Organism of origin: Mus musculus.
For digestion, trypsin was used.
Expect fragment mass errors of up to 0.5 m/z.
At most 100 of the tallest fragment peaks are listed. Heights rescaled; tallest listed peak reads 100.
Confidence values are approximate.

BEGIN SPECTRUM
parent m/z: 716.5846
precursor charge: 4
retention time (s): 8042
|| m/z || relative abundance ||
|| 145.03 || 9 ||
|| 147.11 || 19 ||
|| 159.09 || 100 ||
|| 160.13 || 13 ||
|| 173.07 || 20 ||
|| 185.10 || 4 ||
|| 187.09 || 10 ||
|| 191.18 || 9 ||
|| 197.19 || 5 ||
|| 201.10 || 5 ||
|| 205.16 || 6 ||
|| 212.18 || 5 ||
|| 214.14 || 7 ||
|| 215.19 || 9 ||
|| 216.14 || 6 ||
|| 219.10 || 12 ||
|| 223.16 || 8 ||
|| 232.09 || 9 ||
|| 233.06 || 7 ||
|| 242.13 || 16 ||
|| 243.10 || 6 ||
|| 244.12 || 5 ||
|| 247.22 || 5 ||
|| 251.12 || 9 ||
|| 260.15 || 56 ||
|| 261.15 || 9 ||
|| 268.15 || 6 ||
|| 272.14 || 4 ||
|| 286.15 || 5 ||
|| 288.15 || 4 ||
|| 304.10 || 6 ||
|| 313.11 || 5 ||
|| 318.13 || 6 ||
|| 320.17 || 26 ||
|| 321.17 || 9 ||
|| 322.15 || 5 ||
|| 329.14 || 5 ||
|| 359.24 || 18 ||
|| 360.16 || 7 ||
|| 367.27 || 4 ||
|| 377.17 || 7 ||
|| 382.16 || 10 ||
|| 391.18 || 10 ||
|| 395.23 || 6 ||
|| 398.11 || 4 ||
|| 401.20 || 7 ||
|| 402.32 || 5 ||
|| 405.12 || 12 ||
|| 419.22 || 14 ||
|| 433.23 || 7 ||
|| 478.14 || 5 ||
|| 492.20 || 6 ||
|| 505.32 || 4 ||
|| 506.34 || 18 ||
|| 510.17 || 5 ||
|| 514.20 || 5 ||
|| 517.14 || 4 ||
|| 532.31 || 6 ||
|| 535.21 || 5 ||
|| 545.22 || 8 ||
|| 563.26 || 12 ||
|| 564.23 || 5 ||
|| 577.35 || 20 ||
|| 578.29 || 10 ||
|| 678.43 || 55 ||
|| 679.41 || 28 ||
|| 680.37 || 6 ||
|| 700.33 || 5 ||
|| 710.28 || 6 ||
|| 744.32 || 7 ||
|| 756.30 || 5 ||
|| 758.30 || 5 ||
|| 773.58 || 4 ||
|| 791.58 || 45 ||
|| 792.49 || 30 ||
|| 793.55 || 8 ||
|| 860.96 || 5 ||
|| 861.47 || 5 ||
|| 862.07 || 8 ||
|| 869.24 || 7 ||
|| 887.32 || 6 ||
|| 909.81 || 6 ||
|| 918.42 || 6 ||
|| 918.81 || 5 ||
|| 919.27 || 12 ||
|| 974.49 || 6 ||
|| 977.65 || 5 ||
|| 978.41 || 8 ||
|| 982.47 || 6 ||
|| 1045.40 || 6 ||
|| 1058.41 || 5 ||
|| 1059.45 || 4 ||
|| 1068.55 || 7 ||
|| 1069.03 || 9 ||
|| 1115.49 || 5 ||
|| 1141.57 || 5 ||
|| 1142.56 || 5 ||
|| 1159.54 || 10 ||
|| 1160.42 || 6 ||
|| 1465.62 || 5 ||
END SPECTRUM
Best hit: DGSYSAFGDQN[Deamidated]GEREGNTWLTAFVLK
Match confidence: moderate, 70%
Next best: DGSYSAFGDQNGEREGN[Deamidated]TWLTAFVLK - very weak, 15%
The doubt is over which residue is modified.
Measured neutral mass: 2862.309 Da
Annotation, taking the likeliest candidate:
147.11	y1
359.24	y3
506.34	y4
577.35	y5
678.43	y6
791.58	y7
977.65	y8
860.96	y15++
918.42	y16++
982.47	y17++
1068.55	y19++
173.07	b2
510.17	b5
773.58	y7-H2O
405.12	b4-H2O
492.20	b5-H2O
563.26	b6-H2O
710.28	b7-H2O
145.03	a2
232.09	a3
700.33	a7
242.13	b3-H2O or y2-H2O
260.15	y2 or b3
159.09	W immonium
564.23	b6-H2O iso1
578.29	y5 iso1
679.41	y6 iso1
792.49	y7 iso1